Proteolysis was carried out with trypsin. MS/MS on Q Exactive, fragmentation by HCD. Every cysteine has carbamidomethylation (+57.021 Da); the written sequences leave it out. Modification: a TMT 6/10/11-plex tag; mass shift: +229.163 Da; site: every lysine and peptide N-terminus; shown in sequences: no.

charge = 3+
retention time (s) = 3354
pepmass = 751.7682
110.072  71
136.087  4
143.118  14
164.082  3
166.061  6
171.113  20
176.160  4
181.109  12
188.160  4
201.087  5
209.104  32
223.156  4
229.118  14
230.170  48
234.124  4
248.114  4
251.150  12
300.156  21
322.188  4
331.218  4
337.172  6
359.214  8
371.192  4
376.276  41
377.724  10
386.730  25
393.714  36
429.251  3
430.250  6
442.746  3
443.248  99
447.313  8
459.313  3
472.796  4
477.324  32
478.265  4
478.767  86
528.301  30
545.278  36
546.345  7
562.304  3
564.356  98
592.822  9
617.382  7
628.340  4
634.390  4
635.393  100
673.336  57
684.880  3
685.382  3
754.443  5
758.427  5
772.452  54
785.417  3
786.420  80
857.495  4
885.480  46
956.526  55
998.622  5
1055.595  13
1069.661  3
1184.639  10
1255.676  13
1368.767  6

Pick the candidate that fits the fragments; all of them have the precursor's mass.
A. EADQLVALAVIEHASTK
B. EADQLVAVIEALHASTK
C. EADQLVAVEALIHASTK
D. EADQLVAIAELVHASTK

Selected: C, EADQLVAVEALIHASTK. Match counts for b and y ions: 13 for A, 15 for B, 18 for C and 13 for D.

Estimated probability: 0.99
Annotation:
376.28	y1
477.32	y2
564.36	y3
635.39	y4
772.45	y5
386.73	y5 2+
998.62	y7
1069.66	y8
359.21	b1
430.25	b2
545.28	b3
673.34	b4
786.42	b5
956.53	b7
1055.60	b8
1184.64	b9
1255.68	b10
1368.77	b11
459.31	y2-H2O
546.35	y3-H2O
617.38	y4-H2O
754.44	y5-H2O
377.72	y5-H2O 2+
331.22	a1
758.43	a5
143.12	int. VA-CO
171.11	int. VA
181.11	int. HA-CO
201.09	int. EA
209.10	int. HA
223.16	int. IH-CO
229.12	int. VE
251.15	int. IH
300.16	int. AVE
322.19	int. IHA
371.19	int. AVEA
110.07	Imm-H
230.17	whole tag